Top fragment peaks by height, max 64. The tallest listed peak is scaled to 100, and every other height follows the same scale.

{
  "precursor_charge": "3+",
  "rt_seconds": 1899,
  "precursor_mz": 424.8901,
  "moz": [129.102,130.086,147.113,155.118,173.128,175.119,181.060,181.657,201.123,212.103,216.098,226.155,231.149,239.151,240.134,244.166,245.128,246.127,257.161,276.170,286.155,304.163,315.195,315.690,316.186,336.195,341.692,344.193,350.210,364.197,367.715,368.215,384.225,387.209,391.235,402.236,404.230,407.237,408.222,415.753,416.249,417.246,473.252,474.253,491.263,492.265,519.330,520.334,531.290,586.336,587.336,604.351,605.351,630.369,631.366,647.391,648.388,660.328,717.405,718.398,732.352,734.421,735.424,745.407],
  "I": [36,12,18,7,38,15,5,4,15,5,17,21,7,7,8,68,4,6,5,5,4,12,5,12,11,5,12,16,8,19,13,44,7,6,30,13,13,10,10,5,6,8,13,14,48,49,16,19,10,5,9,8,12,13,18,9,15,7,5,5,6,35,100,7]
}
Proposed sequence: KSSVPNENIER (confidence 90%)
Modified residues: none; Monoisotopic mass: 1271.6470 Da; Error: +1.2 ppm; Backbone bonds with an ion: 6 of 10; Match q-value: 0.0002; Organism: Mycobacterium tuberculosis; Stretches of unproven order: K1-V4, P5-N6
Fragment ions: y1 175.119, y2 304.163, y3 417.246, y4 531.290, y5 660.328, b4 402.236, y2-H2O 286.155, b4-H2O 384.225
Apparently also in the isolation window: LSQKFPK [z=2] - y1 147.113, b2 201.123, y2 244.166, y3 391.235, y4 519.330, b5 604.351, y5 647.391, y6 734.421

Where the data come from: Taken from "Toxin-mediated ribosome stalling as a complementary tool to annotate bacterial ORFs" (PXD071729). Organism of origin: Mycobacterium tuberculosis H37Rv. The sample was digested using trypsin. Instrument: Orbitrap Eclipse.